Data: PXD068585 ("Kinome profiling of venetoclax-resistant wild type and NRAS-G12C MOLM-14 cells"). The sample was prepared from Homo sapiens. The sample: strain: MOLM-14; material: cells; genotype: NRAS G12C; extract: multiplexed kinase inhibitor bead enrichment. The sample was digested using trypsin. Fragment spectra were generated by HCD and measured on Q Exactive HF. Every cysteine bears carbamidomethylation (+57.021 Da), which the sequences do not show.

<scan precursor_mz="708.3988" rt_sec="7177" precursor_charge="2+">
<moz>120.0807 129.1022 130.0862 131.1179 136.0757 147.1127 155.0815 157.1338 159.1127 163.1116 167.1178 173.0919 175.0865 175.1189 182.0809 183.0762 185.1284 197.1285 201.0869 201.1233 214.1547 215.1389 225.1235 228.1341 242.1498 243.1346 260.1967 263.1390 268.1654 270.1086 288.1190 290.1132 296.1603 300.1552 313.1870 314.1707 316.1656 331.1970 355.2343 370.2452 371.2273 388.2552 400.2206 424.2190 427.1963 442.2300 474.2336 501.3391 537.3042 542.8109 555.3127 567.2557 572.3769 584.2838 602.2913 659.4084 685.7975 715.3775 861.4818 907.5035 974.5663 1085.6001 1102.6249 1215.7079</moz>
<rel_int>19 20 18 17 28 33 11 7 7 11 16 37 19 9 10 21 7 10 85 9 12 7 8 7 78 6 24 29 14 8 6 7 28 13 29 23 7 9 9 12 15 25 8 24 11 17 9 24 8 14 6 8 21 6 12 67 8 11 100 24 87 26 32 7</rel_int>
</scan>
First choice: EALQLW[Oxidation]SALQLK
Estimated probability: 0.90
Mods: oxidation on W6 | Monoisotopic mass: 1414.7820 Da | Backbone bonds with an ion: 10 of 11 | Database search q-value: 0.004 | From protein: Ketosamine-3-kinase (FN3KRP, Q9HA64) | Protein positions: 188-199 | Stretches of unproven order: E1-A2
Peak labels: y1-H2O (129.1022), y1-NH3 (130.0862), y1 (147.1127), AL-CO internal (157.1338), a2 (173.0919), b2-H2O (183.0762), AL internal (185.1284), b2 (201.0869), LQ-CO internal (214.1547), LQ internal (242.1498), y2 (260.1967), W[Oxidation]S internal (290.1132), b3-H2O (296.1603), ALQ internal (313.1870), b3 (314.1707), LW[Oxidation] internal (316.1656), LQL internal (355.2343), y3-H2O (370.2452), y3-NH3 (371.2273), y3 (388.2552), SALQ internal (400.2206), b4-H2O (424.2190), b4 (442.2300), LW[Oxidation]SA internal (474.2336), y4 (501.3391), b5-H2O (537.3042), y9-H2O^2+ (542.8109), b5 (555.3127), y5 (572.3769), y6 (659.4084), y7 (861.4818), y8 (974.5663), y9-NH3 (1085.6001), y9 (1102.6249), y10 (1215.7079)